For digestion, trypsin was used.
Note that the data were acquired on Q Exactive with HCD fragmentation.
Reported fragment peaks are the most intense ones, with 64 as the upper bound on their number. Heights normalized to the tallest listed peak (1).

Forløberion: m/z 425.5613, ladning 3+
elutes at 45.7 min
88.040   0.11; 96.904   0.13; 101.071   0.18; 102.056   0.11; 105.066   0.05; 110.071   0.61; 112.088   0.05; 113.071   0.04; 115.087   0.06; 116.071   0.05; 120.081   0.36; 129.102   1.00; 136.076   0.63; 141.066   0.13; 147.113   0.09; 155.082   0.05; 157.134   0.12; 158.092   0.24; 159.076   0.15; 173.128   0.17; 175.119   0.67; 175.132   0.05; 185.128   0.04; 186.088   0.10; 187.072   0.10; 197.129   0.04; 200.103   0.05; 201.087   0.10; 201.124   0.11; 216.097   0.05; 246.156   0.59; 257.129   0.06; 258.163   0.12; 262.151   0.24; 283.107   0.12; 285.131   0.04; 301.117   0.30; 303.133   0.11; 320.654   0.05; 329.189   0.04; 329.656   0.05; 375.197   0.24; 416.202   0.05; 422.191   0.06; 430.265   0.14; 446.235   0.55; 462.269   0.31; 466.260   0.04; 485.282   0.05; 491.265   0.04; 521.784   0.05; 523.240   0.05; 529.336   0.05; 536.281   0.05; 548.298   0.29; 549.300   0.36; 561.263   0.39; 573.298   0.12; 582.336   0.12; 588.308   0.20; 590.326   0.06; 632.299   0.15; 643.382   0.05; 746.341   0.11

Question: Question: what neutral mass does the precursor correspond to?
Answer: It comes to 1273.662 Da, via (m/z − 1.00728) × 3.

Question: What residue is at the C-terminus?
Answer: That is arginine (R).

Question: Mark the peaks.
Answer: 175.119 (y1) | 246.156 (y2) | 375.197 (y3) | 446.235 (y4) | 561.263 (y5) | 632.299 (y6) | 746.341 (y7) | 430.265 (b4) | 529.336 (b5) | 643.382 (b6) | 158.092 (y1-NH3) | 88.040 (immonium D) | 102.056 (immonium E) | 112.088 (immonium R-NH3)

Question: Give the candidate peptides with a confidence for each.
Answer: TKSIVNADAEAR (very high)

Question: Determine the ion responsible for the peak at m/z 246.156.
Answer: m/z 246.156 is identified as y2, representing the last 2 residues (AR), charge 1+.

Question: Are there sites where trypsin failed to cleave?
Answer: It contains 1, located after K2.

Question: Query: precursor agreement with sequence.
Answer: Taking 425.5615 as the calculated m/z, the error equals -0.4 ppm.

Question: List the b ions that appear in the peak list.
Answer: b4, b5 and b6.